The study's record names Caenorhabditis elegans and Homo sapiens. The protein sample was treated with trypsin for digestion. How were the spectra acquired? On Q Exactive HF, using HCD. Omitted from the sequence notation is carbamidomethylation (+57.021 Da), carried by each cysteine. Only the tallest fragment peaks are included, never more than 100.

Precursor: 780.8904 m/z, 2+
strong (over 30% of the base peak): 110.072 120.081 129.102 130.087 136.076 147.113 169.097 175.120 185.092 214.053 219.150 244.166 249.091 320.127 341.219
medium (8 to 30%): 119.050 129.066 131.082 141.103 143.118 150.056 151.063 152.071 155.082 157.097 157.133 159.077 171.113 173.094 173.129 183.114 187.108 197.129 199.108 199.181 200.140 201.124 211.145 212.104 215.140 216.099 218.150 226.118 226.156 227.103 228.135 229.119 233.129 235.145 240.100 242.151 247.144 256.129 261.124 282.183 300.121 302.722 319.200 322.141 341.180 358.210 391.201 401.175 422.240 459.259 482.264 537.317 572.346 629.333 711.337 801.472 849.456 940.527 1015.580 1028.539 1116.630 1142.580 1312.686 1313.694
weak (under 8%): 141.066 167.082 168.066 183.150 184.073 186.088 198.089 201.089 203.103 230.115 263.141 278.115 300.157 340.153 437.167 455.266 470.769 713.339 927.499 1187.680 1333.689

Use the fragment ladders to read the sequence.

The precursor at m/z 780.8904 with charge 2+ has a neutral mass of 1559.766 Da.

The y series is read from the C-terminus and starts from water plus a proton (19.018):
y1 147.113: +128.095 = K
y2 218.150: +71.037 = A
y3 319.200: +101.050 = T
y4 482.264: +163.064 = Y
y5 629.333: +147.069 = F
y? 927.499: +298.166 = an unresolved gap
y? 1028.539: +101.040 = T
y? 1142.580: +114.041 = N
y? 1312.686: +170.106 = maybe A + V, or G + L/I; order not shown
The gap from the last y ion to the whole peptide (MH+) is 248.09, which corresponds to maybe M(+15.99) + T; order not shown

The b series goes from the N-terminus, and its starting value is a proton (1.007):
b2 249.091: +248.084 = maybe M(+15.99) + T; order not shown
b3 320.127: +71.036 = A

b 320.127 plus y 1142.580 differs from the neutral mass plus two protons by 99.07 = V

Together the steps give <248.084>AVNT<298.166>FYTAK, with each open stretch written as its mass.

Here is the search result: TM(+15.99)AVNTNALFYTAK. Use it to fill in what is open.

248.084: TM(+15.99), 248.083 by calculation
298.166: NAL, 298.164 by calculation
Calculated mass 1559.765 Da; observed 1559.766 Da.

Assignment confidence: 99%
What each peak is:
136.076: imm. Y
249.091: b2
120.081: imm. F
320.127: b3
147.113: y1
129.102: y1-H2O
185.092: b2-CH4SO
130.087: y1-NH3
201.124: y2-NH3
1142.580: y10
482.264: y4
256.129: b3-CH4SO
319.200: y3
629.333: y5
218.150: y2
1313.694: y12 isotope
200.140: y2-H2O
1028.539: y9
1312.686: y12
401.175: int NTNA
927.499: y8